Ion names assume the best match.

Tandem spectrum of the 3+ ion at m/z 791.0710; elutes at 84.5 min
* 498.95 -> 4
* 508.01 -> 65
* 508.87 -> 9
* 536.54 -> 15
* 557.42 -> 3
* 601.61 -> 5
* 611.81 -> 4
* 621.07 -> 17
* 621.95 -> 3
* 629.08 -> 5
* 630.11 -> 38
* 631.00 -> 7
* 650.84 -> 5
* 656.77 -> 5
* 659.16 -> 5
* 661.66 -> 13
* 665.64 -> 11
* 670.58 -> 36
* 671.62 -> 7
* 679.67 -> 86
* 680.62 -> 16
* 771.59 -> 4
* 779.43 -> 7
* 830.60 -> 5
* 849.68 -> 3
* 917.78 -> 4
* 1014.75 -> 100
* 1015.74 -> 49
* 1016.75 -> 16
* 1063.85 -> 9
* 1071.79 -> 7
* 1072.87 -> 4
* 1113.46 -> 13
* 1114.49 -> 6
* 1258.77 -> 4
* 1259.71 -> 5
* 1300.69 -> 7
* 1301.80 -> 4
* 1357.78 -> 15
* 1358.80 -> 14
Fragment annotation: y10²⁺ = 508.01, y11²⁺ = 557.42, b12-H2O²⁺ = 621.07, b12²⁺ = 630.11, b13-H2O²⁺ = 670.58, b13²⁺ = 679.67, b15²⁺ = 771.59, y8 = 830.60, b17²⁺ = 849.68, y9 = 917.78, y10 = 1014.75, y10 iso1 = 1015.74, b21²⁺ = 1063.85, b22²⁺ = 1113.46, b12 = 1258.77, b13 = 1357.78, b13 iso1 = 1358.80
Proposed peptide: VTTVASHTSD[Carbamidomethyl]SDVPSGVTEVVVK (10%) / VTTVASHTSDSD[Carbamidomethyl]VPSGVTEVVVK (10%) / [Carbamidomethyl]-VTTVASHTSDSDVPSGVTEVVVK (10%) / VTTVASH[Carbamidomethyl]TSDSDVPSGVTEVVVK (5%)
The fragments leave the site open.
Precursor neutral mass: 2370.191 Da

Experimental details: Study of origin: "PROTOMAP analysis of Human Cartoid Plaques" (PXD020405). Taxonomy: Homo sapiens. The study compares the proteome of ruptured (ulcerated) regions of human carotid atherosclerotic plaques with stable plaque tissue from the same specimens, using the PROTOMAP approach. Recorded for this sample: material: carotid atherosclerotic plaque tissue; clinical group: carotid atherosclerosis; method: SDS-PAGE in-gel tryptic digest, label-free LC-MS/MS; fraction: gel band 14. enzyme=trypsin. Tandem mass spectra were obtained by CID. Fragment masses are of low resolution, good to about 0.5 m/z.